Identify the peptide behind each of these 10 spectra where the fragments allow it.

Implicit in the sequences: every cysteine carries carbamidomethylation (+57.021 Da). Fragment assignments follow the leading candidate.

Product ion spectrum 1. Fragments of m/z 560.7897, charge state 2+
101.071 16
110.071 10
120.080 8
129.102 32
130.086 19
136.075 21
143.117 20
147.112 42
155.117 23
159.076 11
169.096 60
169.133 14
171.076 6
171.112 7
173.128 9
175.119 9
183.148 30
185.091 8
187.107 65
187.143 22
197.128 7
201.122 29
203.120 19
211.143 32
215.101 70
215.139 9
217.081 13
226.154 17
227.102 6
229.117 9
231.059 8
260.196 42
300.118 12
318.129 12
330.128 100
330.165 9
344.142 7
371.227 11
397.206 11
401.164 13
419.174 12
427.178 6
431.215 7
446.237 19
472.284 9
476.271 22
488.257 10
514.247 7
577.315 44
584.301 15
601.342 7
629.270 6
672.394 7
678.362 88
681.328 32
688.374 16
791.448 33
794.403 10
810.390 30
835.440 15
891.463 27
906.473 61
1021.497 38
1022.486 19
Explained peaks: no assignments
ID: none found

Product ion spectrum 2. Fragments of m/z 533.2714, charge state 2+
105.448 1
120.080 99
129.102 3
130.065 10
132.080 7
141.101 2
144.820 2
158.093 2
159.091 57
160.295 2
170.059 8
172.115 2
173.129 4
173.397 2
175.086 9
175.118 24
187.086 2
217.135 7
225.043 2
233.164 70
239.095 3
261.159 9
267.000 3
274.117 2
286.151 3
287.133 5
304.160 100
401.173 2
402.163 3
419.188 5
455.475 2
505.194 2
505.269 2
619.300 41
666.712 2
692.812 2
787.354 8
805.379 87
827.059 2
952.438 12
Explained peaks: 175.118 -> y1 +R, 304.160 -> y2 +E, 419.188 -> y3 +D, 619.300 -> y5 +SL, 805.379 -> y6 +W, 952.438 -> y7 +F, 261.159 -> b2 +LF, 158.093 -> y1-17, 286.151 -> y2-18, 287.133 -> y2-17, 401.173 -> y3-18, 402.163 -> y3-17, 233.164 -> a2, 274.117 -> WS internal, 120.080 -> imm. F, 159.091 -> imm. W
ID: LFWSLDER 0.95
Bonds covered: 6 of 7

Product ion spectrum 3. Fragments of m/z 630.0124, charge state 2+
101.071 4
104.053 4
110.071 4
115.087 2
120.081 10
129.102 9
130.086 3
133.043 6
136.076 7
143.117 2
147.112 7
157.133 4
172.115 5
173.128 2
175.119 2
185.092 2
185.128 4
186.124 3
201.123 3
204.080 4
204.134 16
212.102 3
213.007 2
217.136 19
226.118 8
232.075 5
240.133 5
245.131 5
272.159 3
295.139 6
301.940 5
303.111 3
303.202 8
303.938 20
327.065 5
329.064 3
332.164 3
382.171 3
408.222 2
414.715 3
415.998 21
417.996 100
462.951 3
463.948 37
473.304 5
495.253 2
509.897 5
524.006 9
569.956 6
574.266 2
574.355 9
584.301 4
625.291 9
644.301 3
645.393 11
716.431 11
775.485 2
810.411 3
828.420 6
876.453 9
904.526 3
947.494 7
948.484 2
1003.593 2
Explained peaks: no assignments
ID: unidentified

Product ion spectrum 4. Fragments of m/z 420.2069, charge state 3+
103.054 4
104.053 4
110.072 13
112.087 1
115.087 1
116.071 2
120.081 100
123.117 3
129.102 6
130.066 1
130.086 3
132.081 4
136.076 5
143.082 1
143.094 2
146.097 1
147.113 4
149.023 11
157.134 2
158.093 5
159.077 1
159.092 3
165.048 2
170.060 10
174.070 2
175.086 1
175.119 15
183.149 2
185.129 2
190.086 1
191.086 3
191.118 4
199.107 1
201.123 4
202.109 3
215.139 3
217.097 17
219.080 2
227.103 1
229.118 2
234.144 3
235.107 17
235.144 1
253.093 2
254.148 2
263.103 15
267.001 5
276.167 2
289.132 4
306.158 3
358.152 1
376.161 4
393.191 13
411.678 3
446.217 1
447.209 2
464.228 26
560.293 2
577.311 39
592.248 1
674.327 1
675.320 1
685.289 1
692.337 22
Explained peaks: no assignments
ID: no reliable match

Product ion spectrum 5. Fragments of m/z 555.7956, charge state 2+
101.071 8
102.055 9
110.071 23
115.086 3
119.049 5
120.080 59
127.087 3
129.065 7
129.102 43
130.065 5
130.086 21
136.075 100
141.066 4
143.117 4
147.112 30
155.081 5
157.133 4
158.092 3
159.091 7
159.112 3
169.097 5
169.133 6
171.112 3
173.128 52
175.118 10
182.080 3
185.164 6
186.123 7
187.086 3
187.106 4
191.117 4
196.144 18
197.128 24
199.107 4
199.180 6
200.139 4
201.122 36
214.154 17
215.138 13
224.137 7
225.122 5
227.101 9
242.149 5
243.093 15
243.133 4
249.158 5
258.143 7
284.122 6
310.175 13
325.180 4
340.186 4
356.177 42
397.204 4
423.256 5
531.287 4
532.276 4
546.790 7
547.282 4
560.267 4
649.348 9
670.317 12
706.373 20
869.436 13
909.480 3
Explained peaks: 147.112 -> y1 +K, 310.175 -> y2 +Y, 423.256 -> y3 +L, 649.348 -> y5 +PE, 325.180 -> y5^2, 706.373 -> y6 +G, 869.436 -> y7 +Y, 242.149 -> b2 +QL, 129.102 -> y1-18, 130.086 -> y1-17, 224.137 -> b2-18, 225.122 -> b2-17, 670.317 -> b6-18, 101.071 -> a1, 214.154 -> a2, 546.790 -> parent-18^2, 547.282 -> parent-17^2, 284.122 -> GPE internal, 340.186 -> PEL internal, 397.204 -> GPEL internal, 102.055 -> imm. E, 136.075 -> imm. Y
ID: QLYGPELYK 0.90
Bonds covered: 6 of 8

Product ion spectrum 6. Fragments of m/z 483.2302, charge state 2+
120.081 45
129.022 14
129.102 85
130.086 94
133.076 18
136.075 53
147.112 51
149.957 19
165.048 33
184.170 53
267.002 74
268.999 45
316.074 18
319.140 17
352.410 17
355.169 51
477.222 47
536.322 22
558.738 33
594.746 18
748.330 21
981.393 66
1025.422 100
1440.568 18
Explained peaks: no assignments
ID: unidentified

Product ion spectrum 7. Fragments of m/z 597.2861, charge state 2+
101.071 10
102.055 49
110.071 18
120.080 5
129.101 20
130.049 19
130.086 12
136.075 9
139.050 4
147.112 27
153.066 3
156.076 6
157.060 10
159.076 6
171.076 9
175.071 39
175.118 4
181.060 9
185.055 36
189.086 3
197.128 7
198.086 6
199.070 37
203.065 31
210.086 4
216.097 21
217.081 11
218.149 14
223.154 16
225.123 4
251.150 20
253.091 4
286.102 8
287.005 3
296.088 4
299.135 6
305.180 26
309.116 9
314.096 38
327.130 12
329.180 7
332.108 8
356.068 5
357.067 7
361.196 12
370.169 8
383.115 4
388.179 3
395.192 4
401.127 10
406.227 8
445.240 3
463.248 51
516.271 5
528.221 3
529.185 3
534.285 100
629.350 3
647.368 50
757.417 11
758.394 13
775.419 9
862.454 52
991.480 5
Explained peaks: no assignments
ID: no peptide assigned

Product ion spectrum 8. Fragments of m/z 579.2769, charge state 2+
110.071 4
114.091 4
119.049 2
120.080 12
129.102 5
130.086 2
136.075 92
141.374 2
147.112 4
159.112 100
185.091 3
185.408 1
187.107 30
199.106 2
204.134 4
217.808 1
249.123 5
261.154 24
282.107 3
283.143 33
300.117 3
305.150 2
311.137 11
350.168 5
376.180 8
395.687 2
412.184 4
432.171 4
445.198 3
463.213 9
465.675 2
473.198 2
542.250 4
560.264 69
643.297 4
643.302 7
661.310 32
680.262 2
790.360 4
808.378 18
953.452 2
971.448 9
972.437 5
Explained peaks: no assignments
ID: none found

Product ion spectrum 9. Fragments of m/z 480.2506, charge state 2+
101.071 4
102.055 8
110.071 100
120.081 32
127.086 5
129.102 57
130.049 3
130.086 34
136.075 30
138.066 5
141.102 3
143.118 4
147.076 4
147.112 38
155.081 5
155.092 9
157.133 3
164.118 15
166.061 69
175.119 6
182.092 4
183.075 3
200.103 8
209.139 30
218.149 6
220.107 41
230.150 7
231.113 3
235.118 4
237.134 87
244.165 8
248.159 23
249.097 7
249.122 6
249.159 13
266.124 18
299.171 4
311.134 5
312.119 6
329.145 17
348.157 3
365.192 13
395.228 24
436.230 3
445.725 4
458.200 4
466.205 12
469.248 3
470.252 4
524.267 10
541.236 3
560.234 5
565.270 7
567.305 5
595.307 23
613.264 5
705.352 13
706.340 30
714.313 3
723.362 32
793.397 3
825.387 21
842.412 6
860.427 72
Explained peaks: no assignments
ID: no confident match

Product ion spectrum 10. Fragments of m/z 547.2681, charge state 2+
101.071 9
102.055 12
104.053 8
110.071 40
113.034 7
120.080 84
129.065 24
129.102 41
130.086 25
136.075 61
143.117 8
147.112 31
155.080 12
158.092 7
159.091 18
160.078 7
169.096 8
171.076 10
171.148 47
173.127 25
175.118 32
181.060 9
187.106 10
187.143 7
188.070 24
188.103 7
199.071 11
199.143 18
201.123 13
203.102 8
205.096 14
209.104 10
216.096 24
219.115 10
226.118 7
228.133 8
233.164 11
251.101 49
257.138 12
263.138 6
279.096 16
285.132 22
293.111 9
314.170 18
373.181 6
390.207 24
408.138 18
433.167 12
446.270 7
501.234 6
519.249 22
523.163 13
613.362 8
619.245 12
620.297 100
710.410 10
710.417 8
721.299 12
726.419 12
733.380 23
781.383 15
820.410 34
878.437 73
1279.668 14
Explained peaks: 147.112 -> y1 +K, 446.270 -> y3 +WL, 781.383 -> y6 +GYD, 878.437 -> y7 +P, 216.096 -> b2 +TN, 129.102 -> y1-18, 130.086 -> y1-17, 199.071 -> b2-17, 188.103 -> a2, 433.167 -> PGYD internal, 619.245 -> PGYDW internal, 136.075 -> imm. Y, 159.091 -> imm. W
ID: TNPGYDWLK 0.70; else something else 0.30

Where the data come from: This one is from Saccharomycopsis capsularis. The study asks whether the conserved tRNA-Leu(CAG) gene in Saccharomycopsis yeasts, which translate CUG as serine, contributes to leucine translation at CUG codons. This dataset covers proteomics of an S. capsularis strain with the single tRNA-Leu(CAG) gene deleted, grown vegetatively, to check the amino acid identity at CUG sites. Cells from YPD agar (3 days, 25°C) lysed and digested with LysC/trypsin using the Preomics iST kit (whole lysate or iST fractionation); C18 nanoLC with an ACN gradient; Q Exactive data-dependent top-12 HCD acquisition. Digestion was done with trypsin. Recorded on Q Exactive. Fragment m/z values are singly charged equivalents where a charge could be assigned, and as recorded otherwise.